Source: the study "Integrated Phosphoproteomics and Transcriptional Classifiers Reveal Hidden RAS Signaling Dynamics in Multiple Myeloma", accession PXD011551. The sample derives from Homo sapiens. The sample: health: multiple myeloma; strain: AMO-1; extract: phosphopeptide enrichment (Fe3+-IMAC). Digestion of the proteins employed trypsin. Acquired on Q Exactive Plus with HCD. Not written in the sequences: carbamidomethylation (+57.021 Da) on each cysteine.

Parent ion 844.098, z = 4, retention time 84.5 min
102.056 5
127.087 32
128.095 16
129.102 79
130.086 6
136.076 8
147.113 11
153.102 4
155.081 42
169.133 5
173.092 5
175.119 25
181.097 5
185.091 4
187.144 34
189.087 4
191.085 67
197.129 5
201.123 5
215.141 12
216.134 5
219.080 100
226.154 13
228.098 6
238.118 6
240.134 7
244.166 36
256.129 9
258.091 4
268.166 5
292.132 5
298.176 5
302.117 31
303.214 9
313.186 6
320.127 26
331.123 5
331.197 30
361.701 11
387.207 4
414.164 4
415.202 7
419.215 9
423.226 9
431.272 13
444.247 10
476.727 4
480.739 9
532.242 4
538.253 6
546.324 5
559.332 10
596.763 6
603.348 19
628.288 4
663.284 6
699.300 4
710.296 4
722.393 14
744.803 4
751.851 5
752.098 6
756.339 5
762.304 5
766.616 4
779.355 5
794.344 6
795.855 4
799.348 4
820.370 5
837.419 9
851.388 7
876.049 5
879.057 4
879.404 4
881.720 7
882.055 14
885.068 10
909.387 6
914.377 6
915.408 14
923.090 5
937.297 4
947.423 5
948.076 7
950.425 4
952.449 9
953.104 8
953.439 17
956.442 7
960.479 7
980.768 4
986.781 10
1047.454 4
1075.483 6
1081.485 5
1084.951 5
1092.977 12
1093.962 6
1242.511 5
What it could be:
1) M(ox)ATLTS(ph)GGEKPNKDLESCS(ph)DDDNQGSKSPK as its M+1 isotope (0.30)
2) M(ox)ATLTS(ph)GGEKPNKDLES(ph)CSDDDNQGSKSPK as its M+1 isotope (0.20)
3) M(ox)ATLTSGGEKPNKDLES(ph)CS(ph)DDDNQGSKSPK as its M+1 isotope (0.15)
4) M(ox)ATLT(ph)SGGEKPNKDLESCS(ph)DDDNQGSKSPK as its M+1 isotope (0.15)
Ion assignments for the leading candidate:
219.08 b2
129.10 y1-18
191.09 a2
155.08 b2-64
244.17 y2
302.12 b3-18
331.20 y3
320.13 b3
603.35 y6
226.15 y2-18
147.11 y1
480.74 y9^2+
256.13 b3-64
423.23 y8^2+
960.48 y9
415.20 b4-18
130.09 y1-17
538.25 y10^2+
313.19 y3-18
546.32 y5
292.13 a3
102.06 imm(E)
820.37 b15^2+
710.30 y13-98^2+